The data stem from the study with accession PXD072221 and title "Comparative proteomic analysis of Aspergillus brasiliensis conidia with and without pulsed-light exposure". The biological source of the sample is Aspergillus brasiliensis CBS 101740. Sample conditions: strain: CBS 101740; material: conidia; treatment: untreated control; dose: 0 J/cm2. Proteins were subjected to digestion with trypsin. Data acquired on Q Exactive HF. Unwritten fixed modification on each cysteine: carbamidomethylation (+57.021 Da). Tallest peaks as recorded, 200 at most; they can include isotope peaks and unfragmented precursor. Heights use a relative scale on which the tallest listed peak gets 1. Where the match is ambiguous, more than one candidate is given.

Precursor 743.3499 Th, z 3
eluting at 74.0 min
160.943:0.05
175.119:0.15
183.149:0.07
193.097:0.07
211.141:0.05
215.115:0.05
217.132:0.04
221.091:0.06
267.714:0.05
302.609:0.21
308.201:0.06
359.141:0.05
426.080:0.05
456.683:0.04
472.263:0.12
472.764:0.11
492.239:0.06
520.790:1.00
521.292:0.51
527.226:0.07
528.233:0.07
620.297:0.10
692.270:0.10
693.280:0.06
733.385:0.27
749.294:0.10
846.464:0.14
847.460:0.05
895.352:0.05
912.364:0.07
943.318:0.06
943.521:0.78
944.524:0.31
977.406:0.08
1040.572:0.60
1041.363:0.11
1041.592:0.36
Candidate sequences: {"NPM(ox)SVM(ox)GYEFPPLLQTTDR": "confident, 99%"}
Modifications: oxidation on M3 and oxidation on M6
Monoisotopic mass: 2227.0289 Da
Backbone bonds with an ion: 11 of 18
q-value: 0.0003
Species: Aspergillus brasiliensis
Measured neutral mass: 2227.028 Da
Order not fixed by the main ion series: N1-M3, S4-M6, E9-F10, T16-D18
Assigned peaks: y1 at 175.119, int GY-28 at 193.097, int GY at 221.091, b3 at 359.141, y8^2+ at 472.263, y8^2+ isotope at 472.764, y4 at 492.239, y9^2+ at 520.790, y9^2+ isotope at 521.292, b5-18 at 527.226, y5 at 620.297, b6 at 692.270, b6 isotope at 693.280, y6 at 733.385, b7 at 749.294, y7 at 846.464, y7 isotope at 847.460, b8 at 912.364, y8 at 943.521, y8 isotope at 944.524, b9-64 at 977.406, y9 at 1040.572